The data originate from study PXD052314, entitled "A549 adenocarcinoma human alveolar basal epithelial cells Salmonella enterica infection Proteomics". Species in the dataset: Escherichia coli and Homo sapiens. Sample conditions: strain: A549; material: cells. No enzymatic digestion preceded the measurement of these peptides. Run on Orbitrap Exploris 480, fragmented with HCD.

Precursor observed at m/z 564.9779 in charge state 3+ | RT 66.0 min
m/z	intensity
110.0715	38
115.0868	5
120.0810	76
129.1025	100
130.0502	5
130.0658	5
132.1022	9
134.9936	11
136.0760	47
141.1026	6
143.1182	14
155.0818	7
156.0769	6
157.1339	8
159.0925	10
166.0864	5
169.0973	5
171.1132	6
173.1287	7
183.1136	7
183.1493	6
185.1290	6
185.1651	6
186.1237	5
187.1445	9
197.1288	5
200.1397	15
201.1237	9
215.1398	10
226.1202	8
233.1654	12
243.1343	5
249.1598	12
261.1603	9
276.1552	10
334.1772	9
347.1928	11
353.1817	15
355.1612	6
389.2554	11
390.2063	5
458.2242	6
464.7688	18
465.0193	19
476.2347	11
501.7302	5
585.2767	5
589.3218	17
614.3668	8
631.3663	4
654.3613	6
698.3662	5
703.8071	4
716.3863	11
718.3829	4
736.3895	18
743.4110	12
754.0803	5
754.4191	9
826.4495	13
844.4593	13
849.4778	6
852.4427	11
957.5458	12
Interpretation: KLFPQETLFLEAKE (0.99)
Mods: none
Formula: C80H125N17O23
Calculated mass: 1691.9134 Da
Mass error: -0.9 ppm
Matched intensity: 32%
Bonds covered: 9 of 13
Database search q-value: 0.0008
Protein's organism: Homo sapiens
Residues whose order the peaks leave open: K1-F3, P4-Q5, K13-E14
Identified fragments: 120.0810 (immonium F), 130.0502 (y1-H2O), 130.0658 (y2-NH3++), 186.1237 (b3-H2O++), 276.1552 (y2), 347.1928 (y3), 355.1612 (internal-PQE), 389.2554 (b3), 390.2063 (internal-FLE), 458.2242 (y4-H2O), 476.2347 (y4), 589.3218 (y5), 614.3668 (b5), 718.3829 (y6-H2O), 736.3895 (y6), 743.4110 (b6), 826.4495 (b7-H2O), 844.4593 (b7), 849.4778 (y7), 957.5458 (b8)